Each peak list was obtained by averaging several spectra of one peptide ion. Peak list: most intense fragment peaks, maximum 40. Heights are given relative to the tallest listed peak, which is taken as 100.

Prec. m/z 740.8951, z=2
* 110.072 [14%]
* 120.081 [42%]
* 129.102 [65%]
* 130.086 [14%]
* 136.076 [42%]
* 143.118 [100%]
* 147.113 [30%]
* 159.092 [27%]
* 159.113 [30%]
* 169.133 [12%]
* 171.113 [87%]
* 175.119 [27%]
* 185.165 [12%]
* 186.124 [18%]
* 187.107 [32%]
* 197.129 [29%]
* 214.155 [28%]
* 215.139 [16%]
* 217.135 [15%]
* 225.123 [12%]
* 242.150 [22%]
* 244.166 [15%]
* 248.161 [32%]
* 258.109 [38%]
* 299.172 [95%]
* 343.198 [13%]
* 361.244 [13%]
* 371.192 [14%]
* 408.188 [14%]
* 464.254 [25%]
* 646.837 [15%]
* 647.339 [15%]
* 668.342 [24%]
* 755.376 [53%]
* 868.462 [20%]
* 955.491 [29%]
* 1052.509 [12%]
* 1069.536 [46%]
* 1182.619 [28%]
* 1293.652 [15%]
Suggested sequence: AVQLNSLSGFCLTK
Certainty: near certain
Matched intensity: 72% | From protein: Adenylosuccinate synthetase (purA, P0A7D4) | Taxon: Escherichia coli
What each peak is:
143.118  a2
299.172  b3
171.113  b2
129.102  y1-H2O
755.376  y7
1069.536  y10
120.081  Imm-F
248.161  y2
147.113  y1
197.129  LT-H2O internal
955.491  y9
214.155  QL-CO internal
1182.619  y11
464.254  y4
668.342  y6
242.150  QL internal
868.462  y8
215.139  LT internal
647.339  y12-H2O++ isotope
646.837  y12-H2O++
1293.652  y12-NH3
130.086  y1-NH3
361.244  y3
1052.509  y10-NH3

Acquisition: Source species: Escherichia coli. The data were collected using HCD fragmentation.